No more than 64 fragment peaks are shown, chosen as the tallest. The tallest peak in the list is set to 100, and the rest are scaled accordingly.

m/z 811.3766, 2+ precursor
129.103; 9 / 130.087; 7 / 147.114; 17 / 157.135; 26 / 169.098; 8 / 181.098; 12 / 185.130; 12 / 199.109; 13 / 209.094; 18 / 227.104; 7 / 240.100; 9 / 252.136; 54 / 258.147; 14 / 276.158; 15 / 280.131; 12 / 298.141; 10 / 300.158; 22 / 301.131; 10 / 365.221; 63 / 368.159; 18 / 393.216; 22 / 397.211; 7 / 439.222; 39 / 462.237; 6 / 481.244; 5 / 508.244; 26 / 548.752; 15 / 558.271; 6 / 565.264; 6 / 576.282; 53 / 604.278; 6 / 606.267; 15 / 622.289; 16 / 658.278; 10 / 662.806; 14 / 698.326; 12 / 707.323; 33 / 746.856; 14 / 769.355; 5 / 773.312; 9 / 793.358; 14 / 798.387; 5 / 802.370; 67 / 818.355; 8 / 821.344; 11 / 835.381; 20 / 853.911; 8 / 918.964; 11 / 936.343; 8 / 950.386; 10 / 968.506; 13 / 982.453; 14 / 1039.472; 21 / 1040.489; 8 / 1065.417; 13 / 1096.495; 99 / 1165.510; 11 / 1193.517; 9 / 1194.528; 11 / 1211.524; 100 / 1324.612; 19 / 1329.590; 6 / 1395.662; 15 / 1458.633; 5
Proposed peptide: EPALDGGFQMHYEK
Reliability: confident, 99%
Calculated monoisotopic mass: 1620.7242 Da | Explained intensity: 74% | Measured neutral mass: 1620.739 Da
Assignments:
129.103; 9 "y_1-18" / 130.087; 7 "y_1-17" / 147.114; 17 "y_1" / 157.135; 26 "int. AL-28" / 169.098; 8 "int. PA" / 181.098; 12 "?" / 185.130; 12 "int. AL" / 199.109; 13 "a_2" / 209.094; 18 "b_2-18" / 227.104; 7 "b_2" / 240.100; 9 "?" / 252.136; 54 "?" / 258.147; 14 "y_2-18" / 276.158; 15 "y_2" / 280.131; 12 "b_3-18" / 298.141; 10 "b_3" / 300.158; 22 "int. ALD" / 301.131; 10 "int. HY" / 365.221; 63 "?" / 368.159; 18 "?" / 393.216; 22 "b_4-18" / 397.211; 7 "int. PALD" / 439.222; 39 "y_3" / 462.237; 6 "?" / 481.244; 5 "?" / 508.244; 26 "b_5-18" / 548.752; 15 "y_9^2" / 558.271; 6 "y_4-18" / 565.264; 6 "b_6-18" / 576.282; 53 "y_4" / 604.278; 6 "?" / 606.267; 15 "y_10^2" / 622.289; 16 "b_7-18" / 658.278; 10 "?" / 662.806; 14 "y_11^2" / 698.326; 12 "y_12^2" / 707.323; 33 "y_5" / 746.856; 14 "y_13^2" / 769.355; 5 "b_8-18" / 773.312; 9 "?" / 793.358; 14 "?" / 798.387; 5 "?" / 802.370; 67 "prec-18^2" / 818.355; 8 "y_6-17" / 821.344; 11 "?" / 835.381; 20 "y_6" / 853.911; 8 "?" / 918.964; 11 "?" / 936.343; 8 "?" / 950.386; 10 "?" / 968.506; 13 "?" / 982.453; 14 "y_7" / 1039.472; 21 "y_8" / 1040.489; 8 "?" / 1065.417; 13 "?" / 1096.495; 99 "y_9" / 1165.510; 11 "b_11-18" / 1193.517; 9 "y_10-18" / 1194.528; 11 "y_10-18 13C" / 1211.524; 100 "y_10" / 1324.612; 19 "y_11" / 1329.590; 6 "?" / 1395.662; 15 "y_12" / 1458.633; 5 "?"

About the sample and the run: Species of origin: Homo sapiens. The enzyme used for digestion was trypsin. Precursor fragmentation: HCD.